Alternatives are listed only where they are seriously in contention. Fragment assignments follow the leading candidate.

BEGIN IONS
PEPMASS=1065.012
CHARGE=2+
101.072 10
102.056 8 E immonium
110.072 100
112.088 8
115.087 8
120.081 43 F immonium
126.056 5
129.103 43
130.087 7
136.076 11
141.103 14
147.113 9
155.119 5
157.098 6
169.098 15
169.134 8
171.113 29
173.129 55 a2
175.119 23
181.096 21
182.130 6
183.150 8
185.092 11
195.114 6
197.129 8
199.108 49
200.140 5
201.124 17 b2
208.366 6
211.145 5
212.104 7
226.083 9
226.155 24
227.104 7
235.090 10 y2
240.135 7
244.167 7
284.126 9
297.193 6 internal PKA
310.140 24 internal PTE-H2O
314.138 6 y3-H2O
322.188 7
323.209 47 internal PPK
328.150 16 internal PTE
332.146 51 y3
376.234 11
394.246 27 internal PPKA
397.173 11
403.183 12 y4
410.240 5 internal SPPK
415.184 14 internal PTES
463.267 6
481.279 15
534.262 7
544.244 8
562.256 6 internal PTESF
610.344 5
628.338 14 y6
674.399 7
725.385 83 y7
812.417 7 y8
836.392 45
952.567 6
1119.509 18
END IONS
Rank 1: TVPTESFFNFFSPPKAPTD 0.70

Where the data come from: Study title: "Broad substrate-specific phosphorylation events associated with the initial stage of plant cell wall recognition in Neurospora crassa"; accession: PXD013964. The analysed material came from Neurospora crassa. The peptides result from digestion with trypsin. Recorded on Q Exactive.